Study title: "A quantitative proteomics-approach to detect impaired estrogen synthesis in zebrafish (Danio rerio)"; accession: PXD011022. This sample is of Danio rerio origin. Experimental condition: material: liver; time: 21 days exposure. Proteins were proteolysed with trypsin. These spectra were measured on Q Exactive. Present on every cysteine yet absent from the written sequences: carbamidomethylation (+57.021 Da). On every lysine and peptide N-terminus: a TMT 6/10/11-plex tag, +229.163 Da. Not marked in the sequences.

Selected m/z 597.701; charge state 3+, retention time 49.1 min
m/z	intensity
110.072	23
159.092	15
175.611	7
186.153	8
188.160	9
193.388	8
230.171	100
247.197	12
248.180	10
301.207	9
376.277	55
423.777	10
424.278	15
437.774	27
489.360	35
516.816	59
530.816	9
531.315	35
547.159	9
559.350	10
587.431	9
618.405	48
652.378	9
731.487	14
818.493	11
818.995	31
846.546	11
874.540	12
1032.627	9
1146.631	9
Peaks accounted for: 376.28 [y_1], 489.36 [y_2], 618.41 [y_3], 731.49 [y_4], 587.43 [b_1], 874.54 [b_4], 437.77 [b_4++], 530.82 [b_5++], 846.55 [a_4], 159.09 [imm(W)], 230.17 [cleaved tag]
Proposed peptides: {"KEGTWIELK": 0.99}
Molecular formula: C75[13C]12H142N15[15N]3O21
Calculated monoisotopic mass: 1790.0911 Da
Protein's organism: Danio rerio
Stretches of unproven order: E2-T4